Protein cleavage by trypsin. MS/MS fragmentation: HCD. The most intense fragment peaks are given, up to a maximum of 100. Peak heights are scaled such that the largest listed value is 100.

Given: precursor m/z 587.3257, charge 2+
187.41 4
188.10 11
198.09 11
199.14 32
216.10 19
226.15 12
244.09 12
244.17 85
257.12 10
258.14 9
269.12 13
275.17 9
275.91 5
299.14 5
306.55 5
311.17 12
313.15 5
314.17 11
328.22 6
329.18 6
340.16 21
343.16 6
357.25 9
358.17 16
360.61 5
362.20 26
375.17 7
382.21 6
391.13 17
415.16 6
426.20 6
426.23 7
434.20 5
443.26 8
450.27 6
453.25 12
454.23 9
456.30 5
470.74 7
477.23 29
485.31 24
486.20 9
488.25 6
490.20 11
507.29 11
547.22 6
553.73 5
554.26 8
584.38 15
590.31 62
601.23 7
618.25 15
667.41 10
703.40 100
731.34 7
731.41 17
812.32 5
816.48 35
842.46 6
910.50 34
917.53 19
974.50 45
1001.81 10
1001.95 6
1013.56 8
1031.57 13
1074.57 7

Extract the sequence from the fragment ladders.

With m/z 587.3257 and charge 2+, the precursor has a neutral mass of 1172.637 Da.

Starting from water plus a proton (19.018), the y series reads from the C-terminus:
y2 275.17: +256.15 = perhaps K + Q (order unknown)
y3 362.20: +87.03 = S
y4 477.23: +115.03 = D
y5 590.31: +113.08 = L/I
y6 703.40: +113.09 = L/I
y7 816.48: +113.08 = L/I
y8 917.53: +101.05 = T
y9 1031.57: +114.04 = N
Intact peptide (MH+) less the final y ion: 142.07 = tentatively A + A

Starting from a proton (1.007), the b series reads from the N-terminus:
b? 257.12: +256.11 = tentatively Q + Q
b? 358.17: +101.05 = T

Putting the steps together: <gap 142.07>NTLLLDS<gap 256.15>. This is not a full sequence. Read L as L or I.

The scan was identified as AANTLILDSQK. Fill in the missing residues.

142.07 Da is AA, whose residues add up to 142.074.
256.15 Da is QK, whose residues add up to 256.154.
The peptide's calculated mass is 1172.640 Da.

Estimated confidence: confident, 99%
Peak assignments: b3 = 257.12; y2-NH3 = 258.14; y2 = 275.17; internal NTL-H2O = 311.17; internal TLI = 328.22; internal NTL = 329.18; b4-H2O = 340.16; b4 = 358.17; y3 = 362.20; y8-H2O++ = 450.27; b5-H2O = 453.25; b5-NH3 = 454.23; y4 = 477.23; y9-H2O++ = 507.29; y5 = 590.31; y6 = 703.40; y7 = 816.48; y8 = 917.53; y9-H2O = 1013.56; y9 = 1031.57
Probably co-isolated: VVDQM[Oxidation]VGALPK [z=2] - b2 = 199.14; y2 = 244.17; b3 = 314.17; y3 = 357.25; y5 = 485.31; y6 = 584.38; y7 = 731.41; y9 = 974.50